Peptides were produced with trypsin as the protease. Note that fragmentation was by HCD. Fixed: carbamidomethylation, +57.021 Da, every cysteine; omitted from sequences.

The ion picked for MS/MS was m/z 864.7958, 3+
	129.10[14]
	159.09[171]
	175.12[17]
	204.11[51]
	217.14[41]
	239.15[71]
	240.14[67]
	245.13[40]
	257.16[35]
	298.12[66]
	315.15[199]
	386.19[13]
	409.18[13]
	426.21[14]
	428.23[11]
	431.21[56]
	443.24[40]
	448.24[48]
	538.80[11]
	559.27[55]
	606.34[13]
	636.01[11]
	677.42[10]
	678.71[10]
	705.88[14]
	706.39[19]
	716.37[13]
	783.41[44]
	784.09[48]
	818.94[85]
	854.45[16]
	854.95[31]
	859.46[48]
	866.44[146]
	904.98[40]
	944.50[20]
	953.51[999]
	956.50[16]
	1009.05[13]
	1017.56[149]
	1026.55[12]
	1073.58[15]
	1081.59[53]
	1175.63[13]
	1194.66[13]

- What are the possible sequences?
  MLWQKPTAPEQAPAPARPYQGVR (prob. 0.99)

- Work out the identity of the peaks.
  159.09  immonium W
175.12  y1
217.14  a2
240.14  APA internal
245.13  b2
257.16  y2-NH3
315.15  WQ internal
431.21  b3
443.24  b7++
559.27  b4
606.34  y11++
705.88  y13++
706.39  y13++ iso1
783.41  y21+++
818.94  y15++
854.45  y16++
854.95  y16++ iso1
859.46  b16++
904.98  y17++
944.50  y18-H2O++
953.51  y18++
956.50  b8
1009.05  y19-NH3++
1017.56  y19++
1026.55  y9-NH3
1081.59  y20++
1194.66  y11-NH3